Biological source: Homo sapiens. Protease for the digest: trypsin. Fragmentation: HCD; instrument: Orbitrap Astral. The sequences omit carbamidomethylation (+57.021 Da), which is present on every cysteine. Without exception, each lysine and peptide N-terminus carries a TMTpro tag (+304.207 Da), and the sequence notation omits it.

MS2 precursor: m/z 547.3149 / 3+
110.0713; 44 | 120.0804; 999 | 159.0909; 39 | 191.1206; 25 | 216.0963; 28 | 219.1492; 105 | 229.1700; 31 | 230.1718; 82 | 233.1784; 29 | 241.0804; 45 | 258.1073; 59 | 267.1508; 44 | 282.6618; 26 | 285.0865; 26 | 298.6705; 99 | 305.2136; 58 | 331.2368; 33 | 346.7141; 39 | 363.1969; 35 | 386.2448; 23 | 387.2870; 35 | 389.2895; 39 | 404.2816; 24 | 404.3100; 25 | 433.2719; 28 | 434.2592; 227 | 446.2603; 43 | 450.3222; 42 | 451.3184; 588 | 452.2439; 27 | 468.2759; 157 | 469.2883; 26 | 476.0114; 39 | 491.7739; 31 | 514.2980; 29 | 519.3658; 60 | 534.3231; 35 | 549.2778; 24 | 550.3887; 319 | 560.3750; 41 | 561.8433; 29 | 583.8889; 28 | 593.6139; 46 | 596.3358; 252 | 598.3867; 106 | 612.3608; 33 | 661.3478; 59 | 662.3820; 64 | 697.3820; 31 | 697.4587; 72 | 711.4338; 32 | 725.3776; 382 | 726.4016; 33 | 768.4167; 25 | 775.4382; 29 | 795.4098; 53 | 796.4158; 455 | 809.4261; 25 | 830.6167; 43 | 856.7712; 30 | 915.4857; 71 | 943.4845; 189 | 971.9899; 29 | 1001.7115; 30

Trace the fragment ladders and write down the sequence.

The precursor sits at m/z 547.3149 with charge 3+, so the neutral mass is 1638.923 Da.

Reading the y ions from the C-terminus, with water plus a proton (19.018) as the start:
y1 451.3184: +432.3006 = K(+304.21)
y2 550.3887: +99.0703 = V
y3 697.4587: +147.0700 = F
MH+ exceeds the last y ion by 942.47, corresponding to a stretch of undetermined residues

The b series is read from the N-terminus and starts from a proton (1.007):
b1 468.2759: +467.2686 = Y with the terminal +304.21
b2 596.3358: +128.0599 = Q
b3 725.3776: +129.0418 = E
b4 796.4158: +71.0382 = A
b5 943.4845: +147.0687 = F
From the last b ion to the whole peptide (MH+, less water): 678.44 = a stretch of undetermined residues

The peptide that matches is YQEAFFVK, with a calculated mass of 1638.927 Da.

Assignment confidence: 99%
Fragment matches:
120.0804  imm. F
258.1073  internal QE
305.2136  cleaved tag
451.3184  y1
468.2759  b1
514.2980  y6-NH3++
550.3887  y2
596.3358  b2
697.3820  a3
697.4587  y3
725.3776  b3
768.4167  a4
796.4158  b4
915.4857  a5
943.4845  b5